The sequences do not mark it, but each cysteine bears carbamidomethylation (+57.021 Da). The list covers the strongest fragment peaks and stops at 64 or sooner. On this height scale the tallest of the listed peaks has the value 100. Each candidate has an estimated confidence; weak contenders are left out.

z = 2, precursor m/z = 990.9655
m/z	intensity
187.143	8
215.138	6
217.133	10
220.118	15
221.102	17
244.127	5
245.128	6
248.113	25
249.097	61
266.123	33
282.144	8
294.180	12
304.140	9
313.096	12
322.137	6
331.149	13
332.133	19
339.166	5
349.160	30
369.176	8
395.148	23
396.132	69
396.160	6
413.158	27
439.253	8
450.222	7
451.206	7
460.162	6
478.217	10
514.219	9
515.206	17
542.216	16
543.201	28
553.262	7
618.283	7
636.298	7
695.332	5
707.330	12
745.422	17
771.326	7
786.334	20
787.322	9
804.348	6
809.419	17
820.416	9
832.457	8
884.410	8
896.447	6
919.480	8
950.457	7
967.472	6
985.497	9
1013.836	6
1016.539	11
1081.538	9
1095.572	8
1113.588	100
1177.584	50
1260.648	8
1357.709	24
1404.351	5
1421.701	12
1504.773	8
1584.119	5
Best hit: QHM[Oxidation]FPFPPSSPSM[Oxidation]ALFK (90%)
Modifications: oxidation on M3 and oxidation on M13; Elemental formula: C92H133N21O24S2; Monoisotopic mass: 1979.9274 Da; Precursor error: -5.5 ppm; Bond coverage: 7 of 16; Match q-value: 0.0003; Organism: Flavobacterium johnsoniae; Order not fixed by the main ion series: Q1-H2, P5-F6, P7-S9, P11-L15, F16-K17
What each peak is: 294.180 (y2 +FK), 809.419 (y7), 896.447 (y8 +S), 1177.584 (y11 +PPS), 1421.701 (y13 +PF), 266.123 (b2 +QH), 413.158 (b3 +M[Oxidation]), 804.348 (b6 +FPF), 745.422 (y7-64), 832.457 (y8-64), 919.480 (y9-64), 1016.539 (y10-64), 1113.588 (y11-64), 1260.648 (y12-64), 1357.709 (y13-64), 1504.773 (y14-64), 248.113 (b2-18), 249.097 (b2-17), 349.160 (b3-64), 395.148 (b3-18), 396.132 (b3-17), 542.216 (b4-18), 543.201 (b4-17), 786.334 (b6-18), 787.322 (b6-17), 217.133 (int(FP-28)), 245.128 (int(FP)), 282.144 (int(PPS)), 369.176 (int(PPSS)), 553.262 (int(PPSSPS))

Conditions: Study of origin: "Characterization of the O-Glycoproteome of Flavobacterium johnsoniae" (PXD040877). Source organism: Flavobacterium johnsoniae UW101. Experimental condition: strain: UW101; material: soluble fraction; extract: SDS-PAGE gel bands, trypsin digest. Enzyme used for proteolysis: trypsin. Spectra were acquired on Orbitrap Fusion Lumos.